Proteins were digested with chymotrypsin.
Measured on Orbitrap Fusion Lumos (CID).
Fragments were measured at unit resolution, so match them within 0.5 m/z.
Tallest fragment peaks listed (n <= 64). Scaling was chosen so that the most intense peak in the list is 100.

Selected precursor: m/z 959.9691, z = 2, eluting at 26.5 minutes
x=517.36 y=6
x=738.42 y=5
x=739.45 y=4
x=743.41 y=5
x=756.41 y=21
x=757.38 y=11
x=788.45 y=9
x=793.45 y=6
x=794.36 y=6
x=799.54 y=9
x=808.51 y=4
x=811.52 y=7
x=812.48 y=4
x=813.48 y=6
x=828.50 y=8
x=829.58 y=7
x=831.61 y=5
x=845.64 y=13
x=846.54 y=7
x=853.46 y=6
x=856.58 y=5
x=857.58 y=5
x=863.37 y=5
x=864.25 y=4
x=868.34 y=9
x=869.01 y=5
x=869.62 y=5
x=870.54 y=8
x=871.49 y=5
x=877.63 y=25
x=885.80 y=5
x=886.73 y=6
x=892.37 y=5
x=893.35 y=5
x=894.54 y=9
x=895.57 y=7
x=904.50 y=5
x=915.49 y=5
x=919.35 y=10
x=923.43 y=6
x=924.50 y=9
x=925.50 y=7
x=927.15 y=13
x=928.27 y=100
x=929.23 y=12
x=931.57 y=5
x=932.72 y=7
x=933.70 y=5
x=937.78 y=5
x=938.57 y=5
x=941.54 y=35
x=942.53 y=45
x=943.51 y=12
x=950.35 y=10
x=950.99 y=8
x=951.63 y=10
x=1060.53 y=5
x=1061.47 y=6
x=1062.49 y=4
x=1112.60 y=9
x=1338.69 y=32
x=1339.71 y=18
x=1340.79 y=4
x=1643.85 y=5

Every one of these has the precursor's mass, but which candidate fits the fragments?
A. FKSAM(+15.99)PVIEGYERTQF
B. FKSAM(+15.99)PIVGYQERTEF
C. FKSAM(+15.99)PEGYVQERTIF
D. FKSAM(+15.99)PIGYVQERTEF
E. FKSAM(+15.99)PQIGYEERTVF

Answer C: FKSAM(+15.99)PEGYVQERTIF.

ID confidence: confident
Peak labels:
  1338.69 y11
  877.63 b15++ or y15-H2O++
  1339.71 y11 iso1
  1112.60 y9
  950.99 precursor-H2O++
  793.45 y6
  892.37 y7
  743.41 y12++
  1643.85 y14